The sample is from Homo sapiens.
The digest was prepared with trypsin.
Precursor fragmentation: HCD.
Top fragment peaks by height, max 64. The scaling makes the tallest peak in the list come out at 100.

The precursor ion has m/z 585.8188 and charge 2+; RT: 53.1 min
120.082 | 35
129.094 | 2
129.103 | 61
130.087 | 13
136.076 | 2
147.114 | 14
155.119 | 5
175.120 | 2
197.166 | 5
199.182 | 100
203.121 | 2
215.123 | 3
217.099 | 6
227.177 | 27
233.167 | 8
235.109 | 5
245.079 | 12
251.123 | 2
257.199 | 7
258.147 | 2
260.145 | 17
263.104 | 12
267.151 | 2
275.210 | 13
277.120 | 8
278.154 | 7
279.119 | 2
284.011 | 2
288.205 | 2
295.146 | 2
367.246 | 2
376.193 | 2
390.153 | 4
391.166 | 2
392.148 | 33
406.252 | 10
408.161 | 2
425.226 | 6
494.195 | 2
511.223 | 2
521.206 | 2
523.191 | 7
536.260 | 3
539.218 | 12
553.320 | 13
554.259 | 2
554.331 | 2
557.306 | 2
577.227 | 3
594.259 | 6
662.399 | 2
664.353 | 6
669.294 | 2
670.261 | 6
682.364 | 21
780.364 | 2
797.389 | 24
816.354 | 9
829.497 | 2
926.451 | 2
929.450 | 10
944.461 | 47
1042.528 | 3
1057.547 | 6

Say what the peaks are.
147.114 is y1 | 275.210 is y2 | 406.252 is y3 | 553.320 is y4 | 682.364 is y5 | 797.389 is y6 | 944.461 is y7 | 1057.547 is y8 | 227.177 is b2 | 129.103 is y1-H2O | 130.087 is y1-NH3 | 257.199 is y2-H2O | 780.364 is y6-NH3 | 926.451 is y7-H2O | 199.182 is a2 | 235.109 is int FD-CO | 245.079 is int DQ(deam) | 251.123 is int FM-CO | 260.145 is int MK | 263.104 is int FD | 277.120 is int Q(deam)F | 279.119 is int FM | 392.148 is int FDQ(deam) | 408.161 is int Q(deam)FM | 523.191 is int DQ(deam)FM | 536.260 is int Q(deam)FMK | 539.218 is int FDQ(deam)F | 120.082 is immonium F

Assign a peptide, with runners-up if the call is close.
LLFDQ(deam)FMKK (very strong)

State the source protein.
Acyl-coenzyme A thioesterase THEM4 (THEM4, Q5T1C6), residues 59 to 67.